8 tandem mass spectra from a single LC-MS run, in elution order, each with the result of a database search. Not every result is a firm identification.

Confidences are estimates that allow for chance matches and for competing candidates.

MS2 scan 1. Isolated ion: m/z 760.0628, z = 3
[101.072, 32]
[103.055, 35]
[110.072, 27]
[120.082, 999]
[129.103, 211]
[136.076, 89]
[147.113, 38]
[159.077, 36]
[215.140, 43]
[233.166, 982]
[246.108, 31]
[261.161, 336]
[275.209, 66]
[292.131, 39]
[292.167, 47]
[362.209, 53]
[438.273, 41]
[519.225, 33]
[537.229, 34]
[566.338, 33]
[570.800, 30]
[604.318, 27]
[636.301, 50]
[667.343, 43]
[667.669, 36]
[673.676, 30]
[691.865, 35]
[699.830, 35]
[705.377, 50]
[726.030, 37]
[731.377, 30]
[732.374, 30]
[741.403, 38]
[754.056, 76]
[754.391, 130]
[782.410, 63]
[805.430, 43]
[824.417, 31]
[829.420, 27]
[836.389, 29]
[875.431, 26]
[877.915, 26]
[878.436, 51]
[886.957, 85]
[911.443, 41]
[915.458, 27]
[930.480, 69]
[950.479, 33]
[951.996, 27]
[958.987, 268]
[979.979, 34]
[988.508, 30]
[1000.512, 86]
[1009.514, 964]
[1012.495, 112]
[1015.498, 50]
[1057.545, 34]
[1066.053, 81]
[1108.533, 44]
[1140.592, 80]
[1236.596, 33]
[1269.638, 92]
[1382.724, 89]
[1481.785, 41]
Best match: FLTGSYQVLEKTESEQYKK (firm)
Mods: none | Precursor mass error: +6.0 ppm | Protein match: Arf-GAP with GTPase, ANK repeat and PH domain-containing protein 2 (AGAP2, Q99490) | Protein's organism: Homo sapiens
Interpreted peaks: 101.072 Imm-Q, 120.082 Imm-F, 129.103 y1-H2O, 136.076 Imm-Y, 147.113 y1, 159.077 TG internal, 215.140 LT internal, 233.166 a2, 246.108 TGS internal, 261.161 b2, 275.209 y2, 292.131 YQ internal, 292.167 YK internal, 362.209 b3, 438.273 y3, 566.338 y4, 570.800 y9^2, 691.865 y11^2, 741.403 y12^2, 754.056 parent-H2O^3, 754.391 parent-NH3^3, 782.410 y6, 805.430 y13^2, 878.436 b8-H2O, 886.957 y14^2, 911.443 y7, 930.480 y15^2, 950.479 y16-NH3^2, 958.987 y16^2, 1000.512 y17-H2O^2, 1009.514 y17^2, 1012.495 y8, 1066.053 y18^2, 1140.592 y9, 1269.638 y10, 1382.724 y11, 1481.785 y12

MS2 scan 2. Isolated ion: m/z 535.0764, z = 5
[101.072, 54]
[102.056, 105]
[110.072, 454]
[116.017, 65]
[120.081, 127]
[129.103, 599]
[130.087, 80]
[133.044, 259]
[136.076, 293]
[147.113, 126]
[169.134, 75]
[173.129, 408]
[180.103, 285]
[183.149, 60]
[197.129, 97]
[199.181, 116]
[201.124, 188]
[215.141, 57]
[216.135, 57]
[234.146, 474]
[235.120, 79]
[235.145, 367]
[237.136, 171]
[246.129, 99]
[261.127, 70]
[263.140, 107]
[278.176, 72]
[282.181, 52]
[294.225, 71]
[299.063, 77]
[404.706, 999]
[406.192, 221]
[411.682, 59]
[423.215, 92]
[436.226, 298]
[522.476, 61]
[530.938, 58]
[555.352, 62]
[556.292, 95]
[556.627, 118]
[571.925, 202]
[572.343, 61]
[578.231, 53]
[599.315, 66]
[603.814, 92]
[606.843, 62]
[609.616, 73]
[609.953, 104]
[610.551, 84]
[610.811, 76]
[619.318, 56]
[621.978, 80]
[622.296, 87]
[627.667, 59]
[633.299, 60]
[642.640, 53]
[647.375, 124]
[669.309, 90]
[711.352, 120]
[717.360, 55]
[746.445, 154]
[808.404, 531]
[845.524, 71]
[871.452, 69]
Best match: LM[Oxidation]KEDGTTLHDGFHDLVVLKGDSK (good)
Mods: oxidation on M2 | Precursor mass error: +5.0 ppm | Protein match: Dedicator of cytokinesis protein 2 (DOCK2, Q92608) | Protein's organism: Homo sapiens
Interpreted peaks: 102.056 Imm-E, 110.072 Imm-H, 120.081 Imm-F, 129.103 y1-H2O, 130.087 y1-NH3, 147.113 y1, 197.129 b2-CH4SO, 216.135 y2-H2O, 234.146 y2, 261.127 b2, 406.192 y4, 556.292 y15^3, 556.627 y15^3 M+1, 571.925 b15^3, 609.616 b16^3, 609.953 b16^3 M+1, 627.667 y17^3, 633.299 b5, 642.640 b17^3, 647.375 y6, 746.445 y7

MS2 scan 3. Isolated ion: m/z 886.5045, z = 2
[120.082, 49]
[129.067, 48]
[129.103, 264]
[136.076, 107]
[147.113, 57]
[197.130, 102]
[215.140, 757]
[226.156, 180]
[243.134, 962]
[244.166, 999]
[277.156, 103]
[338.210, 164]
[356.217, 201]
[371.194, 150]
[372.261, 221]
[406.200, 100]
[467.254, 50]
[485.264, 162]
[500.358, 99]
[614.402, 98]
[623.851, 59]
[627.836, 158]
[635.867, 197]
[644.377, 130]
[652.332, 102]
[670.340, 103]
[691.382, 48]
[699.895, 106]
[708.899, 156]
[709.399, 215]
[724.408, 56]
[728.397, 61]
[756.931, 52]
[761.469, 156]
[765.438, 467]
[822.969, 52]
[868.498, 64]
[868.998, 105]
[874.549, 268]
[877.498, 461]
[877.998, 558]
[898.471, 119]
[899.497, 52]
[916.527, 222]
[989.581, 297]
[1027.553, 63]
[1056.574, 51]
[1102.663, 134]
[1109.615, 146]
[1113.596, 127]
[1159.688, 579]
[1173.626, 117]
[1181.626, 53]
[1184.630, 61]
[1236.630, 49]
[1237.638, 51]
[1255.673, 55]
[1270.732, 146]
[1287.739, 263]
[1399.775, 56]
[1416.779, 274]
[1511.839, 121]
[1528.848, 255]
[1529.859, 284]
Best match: EIIEQGIDLFNKKPK (firm)
Mods: none | Precursor mass error: +3.6 ppm | Protein match: Brefeldin A-inhibited guanine nucleotide-exchange protein 1 (ARFGEF1, Q9Y6D6) | Protein's organism: Homo sapiens
Interpreted peaks: 120.082 Imm-F, 129.103 y1-H2O, 147.113 y1, 215.140 a2, 226.156 y2-H2O, 243.134 b2, 244.166 y2, 338.210 b3-H2O, 356.217 b3, 371.194 IEQ internal, 372.261 y3, 467.254 b4-H2O, 485.264 b4, 500.358 y4, 614.402 y5, 635.867 y11-NH3^2, 644.377 y11^2, 652.332 b6-H2O, 670.340 b6, 699.895 y12-H2O^2, 708.899 y12^2, 709.399 y12^2 M+1, 756.931 y13-NH3^2, 761.469 y6, 765.438 y13^2, 874.549 y7, 877.498 parent-H2O^2, 877.998 parent-NH3^2, 989.581 y8, 1102.663 y9, 1159.688 y10, 1270.732 y11-NH3, 1287.739 y11, 1399.775 y12-NH3, 1416.779 y12, 1528.848 b13, 1529.859 y13

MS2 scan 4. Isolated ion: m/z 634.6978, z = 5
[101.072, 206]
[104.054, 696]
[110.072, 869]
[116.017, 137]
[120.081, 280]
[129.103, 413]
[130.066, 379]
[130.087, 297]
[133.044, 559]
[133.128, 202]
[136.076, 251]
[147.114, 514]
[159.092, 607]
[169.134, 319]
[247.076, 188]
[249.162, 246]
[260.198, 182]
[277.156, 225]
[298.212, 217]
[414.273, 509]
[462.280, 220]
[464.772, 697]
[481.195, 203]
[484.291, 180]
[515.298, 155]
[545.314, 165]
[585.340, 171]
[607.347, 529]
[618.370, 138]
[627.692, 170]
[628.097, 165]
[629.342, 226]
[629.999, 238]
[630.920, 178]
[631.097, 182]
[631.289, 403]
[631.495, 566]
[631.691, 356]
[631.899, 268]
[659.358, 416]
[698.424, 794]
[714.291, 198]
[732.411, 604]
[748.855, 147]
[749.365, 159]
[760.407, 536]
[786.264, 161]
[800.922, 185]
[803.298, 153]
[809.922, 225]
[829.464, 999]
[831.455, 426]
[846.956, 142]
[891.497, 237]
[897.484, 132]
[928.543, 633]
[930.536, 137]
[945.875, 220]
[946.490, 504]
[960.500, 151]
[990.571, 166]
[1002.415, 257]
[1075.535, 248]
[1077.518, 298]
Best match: C[Carbamidomethyl]PNRDC[Carbamidomethyl]WSTC[Carbamidomethyl]TLSHDIHTPVNMQVLK (good)
Mods: carbamidomethylation on C1, carbamidomethylation on C6 and carbamidomethylation on C10 | Precursor mass error: +5.2 ppm | Protein match: Zinc finger CCCH-type antiviral protein 1-like (ZC3HAV1L, Q96H79) | Protein's organism: Homo sapiens
Interpreted peaks: 101.072 Imm-Q, 104.054 Imm-M, 110.072 Imm-H, 129.103 y1-H2O, 130.087 y1-NH3, 133.044 a1, 147.114 y1, 159.092 Imm-W, 260.198 y2, 464.772 y8^2, 515.298 y9^2, 618.370 y5, 630.920 b15^3, 631.097 parent-H2O^5, 631.289 parent-NH3^5, 631.495 parent-NH3^5 M+1, 631.691 parent-NH3^5 M+2, 714.291 b17^3, 732.411 y6, 786.264 b6-NH3, 800.922 y14-H2O^2, 803.298 b6, 809.922 y14^2, 928.543 y8, 945.875 b15^2, 1002.415 b16^2

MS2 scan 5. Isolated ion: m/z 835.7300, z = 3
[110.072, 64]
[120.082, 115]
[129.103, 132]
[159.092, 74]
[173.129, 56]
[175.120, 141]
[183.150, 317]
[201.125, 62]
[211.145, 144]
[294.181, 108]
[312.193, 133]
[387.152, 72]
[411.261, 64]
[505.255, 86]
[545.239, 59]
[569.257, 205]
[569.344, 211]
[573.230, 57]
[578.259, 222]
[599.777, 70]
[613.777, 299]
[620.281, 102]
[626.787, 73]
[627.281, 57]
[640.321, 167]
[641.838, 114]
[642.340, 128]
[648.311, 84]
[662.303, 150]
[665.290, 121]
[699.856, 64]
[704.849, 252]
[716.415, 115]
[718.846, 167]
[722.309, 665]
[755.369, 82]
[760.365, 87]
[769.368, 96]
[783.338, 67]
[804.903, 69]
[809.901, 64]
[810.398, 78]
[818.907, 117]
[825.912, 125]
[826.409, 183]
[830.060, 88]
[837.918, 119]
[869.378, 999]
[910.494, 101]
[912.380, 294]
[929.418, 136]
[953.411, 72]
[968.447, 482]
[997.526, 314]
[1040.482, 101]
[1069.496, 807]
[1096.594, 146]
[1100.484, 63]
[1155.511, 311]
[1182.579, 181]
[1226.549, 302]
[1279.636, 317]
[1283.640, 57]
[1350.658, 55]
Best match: SGGFRDYEKDAPITVFGC[Carbamidomethyl]MQAR (firm)
Mods: carbamidomethylation on C18 | Precursor mass error: +4.2 ppm | Protein match: Ubiquitin-associated and SH3 domain-containing protein B (UBASH3B, Q8TF42) | Protein's organism: Homo sapiens
Interpreted peaks: 120.082 Imm-F, 173.129 TV-CO internal, 175.120 y1, 183.150 PI-CO internal, 201.125 TV internal, 211.145 PI internal, 294.181 PIT-H2O internal, 312.193 PIT internal, 411.261 PITV internal, 505.255 b5, 569.257 b10-H2O^2, 578.259 b10^2, 613.777 b11^2, 620.281 b6, 640.321 y11^2, 662.303 b12^2, 665.290 y5, 718.846 b13^2, 722.309 y6, 760.365 b14-H2O^2, 769.368 b14^2, 783.338 b7, 809.901 b15-H2O^2, 810.398 b15-NH3^2, 818.907 b15^2, 830.060 parent-NH3^3, 869.378 y7, 912.380 b8, 968.447 y8, 1040.482 b9, 1069.496 y9, 1155.511 b10, 1182.579 y10, 1226.549 b11, 1279.636 y11, 1350.658 y12
Looks chimeric with: EAADWVSGHFPSPIR, 2+, precursor 834.91. Ions: 387.152 b4, 569.344 y5, 573.230 b5, 716.415 y6, 910.494 y8, 953.411 b9, 997.526 y9, 1096.594 y10, 1100.484 b10

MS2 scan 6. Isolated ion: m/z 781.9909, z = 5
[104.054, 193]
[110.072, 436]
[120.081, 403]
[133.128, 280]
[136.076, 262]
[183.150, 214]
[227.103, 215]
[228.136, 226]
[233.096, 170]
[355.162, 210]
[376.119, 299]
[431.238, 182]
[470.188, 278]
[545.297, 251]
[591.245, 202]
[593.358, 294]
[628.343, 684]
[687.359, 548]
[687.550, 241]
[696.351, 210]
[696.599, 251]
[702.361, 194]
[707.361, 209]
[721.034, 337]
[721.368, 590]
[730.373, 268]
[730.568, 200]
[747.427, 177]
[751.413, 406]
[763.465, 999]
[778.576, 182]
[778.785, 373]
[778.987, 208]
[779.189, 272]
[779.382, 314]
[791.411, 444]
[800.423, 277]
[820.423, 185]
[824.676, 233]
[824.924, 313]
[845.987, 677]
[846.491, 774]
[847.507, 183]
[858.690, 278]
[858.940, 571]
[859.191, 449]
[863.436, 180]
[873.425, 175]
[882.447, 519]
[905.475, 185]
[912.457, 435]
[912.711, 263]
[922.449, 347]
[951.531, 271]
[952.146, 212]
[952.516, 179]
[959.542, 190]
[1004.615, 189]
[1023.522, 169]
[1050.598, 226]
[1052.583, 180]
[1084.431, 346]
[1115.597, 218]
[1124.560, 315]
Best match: MEDVHQTLVAHGQALDAGRGGSGATLEDLDRLVAC[Carbamidomethyl]SR (tentative)
Interpreted peaks: 104.054 Imm-M, 110.072 Imm-H, 233.096 a2, 376.119 b3, 431.238 y7^2, 545.297 y9^2, 687.359 y6-H2O, 696.351 b20^3, 721.034 y21^3, 721.368 y21^3 M+1, 778.576 parent-NH3^5, 863.436 y25^3, 873.425 b16^2, 882.447 y26^3, 1124.560 b10

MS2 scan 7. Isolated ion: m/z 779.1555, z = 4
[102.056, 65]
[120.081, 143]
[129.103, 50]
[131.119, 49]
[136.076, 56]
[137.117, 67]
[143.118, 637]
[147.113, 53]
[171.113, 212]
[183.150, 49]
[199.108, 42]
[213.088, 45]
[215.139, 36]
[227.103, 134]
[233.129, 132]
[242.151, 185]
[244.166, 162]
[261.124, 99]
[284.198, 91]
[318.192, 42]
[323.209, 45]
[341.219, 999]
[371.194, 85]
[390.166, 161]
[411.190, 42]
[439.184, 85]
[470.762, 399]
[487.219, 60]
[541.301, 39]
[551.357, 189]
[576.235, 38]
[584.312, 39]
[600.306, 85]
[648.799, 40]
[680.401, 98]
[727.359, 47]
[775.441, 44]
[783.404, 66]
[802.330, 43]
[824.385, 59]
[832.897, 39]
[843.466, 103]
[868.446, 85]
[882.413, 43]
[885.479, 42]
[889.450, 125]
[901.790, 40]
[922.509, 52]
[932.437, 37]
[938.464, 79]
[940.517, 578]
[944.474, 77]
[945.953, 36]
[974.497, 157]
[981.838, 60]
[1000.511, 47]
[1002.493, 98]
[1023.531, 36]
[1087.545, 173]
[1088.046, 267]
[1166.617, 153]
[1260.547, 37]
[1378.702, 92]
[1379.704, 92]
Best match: GILQELFLNKESPHEPDPEPYEPIPPK (good)
Mods: none | Precursor mass error: +5.5 ppm | Protein match: Serine/threonine-protein phosphatase 1 regulatory subunit 10 (PPP1R10, Q96QC0) | Protein's organism: Homo sapiens
Interpreted peaks: 102.056 Imm-E, 120.081 Imm-F, 129.103 y1-H2O, 136.076 Imm-Y, 143.118 a2, 147.113 y1, 171.113 b2, 199.108 EP-CO internal, 213.088 PD internal, 227.103 EP internal, 233.129 PY-CO internal, 242.151 LQ internal, 244.166 y2, 261.124 PY internal, 284.198 b3, 323.209 y3-H2O, 341.219 y3, 371.194 LQE internal, 390.166 EPY internal, 439.184 EPDP internal, 470.762 y8^2, 487.219 PEPY internal, 541.301 b5, 551.357 y5, 600.306 PYEPI internal, 680.401 y6, 843.466 y7, 922.509 y8-H2O, 940.517 y8, 974.497 b17^2, 981.838 y25^3, 1087.545 b19^2, 1088.046 b19^2 M+1, 1166.617 y10, 1378.702 y12, 1379.704 y12 M+1

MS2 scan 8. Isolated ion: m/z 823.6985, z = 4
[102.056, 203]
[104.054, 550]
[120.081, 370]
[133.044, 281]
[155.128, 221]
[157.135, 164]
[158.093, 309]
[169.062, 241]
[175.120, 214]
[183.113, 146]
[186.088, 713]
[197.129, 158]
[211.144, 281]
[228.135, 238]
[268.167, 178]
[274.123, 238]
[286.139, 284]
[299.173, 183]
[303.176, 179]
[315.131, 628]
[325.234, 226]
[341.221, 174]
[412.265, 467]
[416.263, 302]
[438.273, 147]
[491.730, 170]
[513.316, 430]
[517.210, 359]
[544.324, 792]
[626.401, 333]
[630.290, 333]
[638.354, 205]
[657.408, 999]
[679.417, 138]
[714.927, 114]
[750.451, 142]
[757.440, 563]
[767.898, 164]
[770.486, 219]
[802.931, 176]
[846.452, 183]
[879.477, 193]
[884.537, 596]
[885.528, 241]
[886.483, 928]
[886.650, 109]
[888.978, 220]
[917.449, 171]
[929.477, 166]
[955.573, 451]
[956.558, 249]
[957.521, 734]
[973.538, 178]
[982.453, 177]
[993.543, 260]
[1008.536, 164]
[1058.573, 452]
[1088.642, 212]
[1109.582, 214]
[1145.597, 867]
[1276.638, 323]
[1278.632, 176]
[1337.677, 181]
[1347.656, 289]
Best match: NAEPLINLDVNNPDFKAGVMALANLLQIQR (good)
Mods: none | Precursor mass error: +6.2 ppm | Protein match: RNA transcription, translation and transport factor protein (RTRAF, Q9Y224) | Protein's organism: Homo sapiens
Interpreted peaks: 102.056 Imm-E, 104.054 Imm-M, 120.081 Imm-F, 158.093 a2, 169.062 b2-NH3, 175.120 y1, 186.088 b2, 228.135 AGV internal, 299.173 LAN internal, 303.176 y2, 315.131 b3, 341.221 LIN internal, 416.263 y3, 438.273 PLIN internal, 544.324 y4, 638.354 b6, 657.408 y5, 770.486 y6, 884.537 y7, 955.573 y8

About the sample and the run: The biological material was derived from Homo sapiens. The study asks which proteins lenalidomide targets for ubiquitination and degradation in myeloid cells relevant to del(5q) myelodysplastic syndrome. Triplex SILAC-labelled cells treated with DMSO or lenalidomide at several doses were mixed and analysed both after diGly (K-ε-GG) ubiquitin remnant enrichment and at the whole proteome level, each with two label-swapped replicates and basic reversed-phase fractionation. Experimental condition: extract: whole proteome; method: triplex SILAC (light/medium/heavy), basic reversed-phase fractionation, Q Exactive; silac mix: light DMSO, medium lenalidomide 1 uM, heavy lenalidomide 10 uM; fraction: 13. Digest: trypsin. Precursor fragmentation: HCD.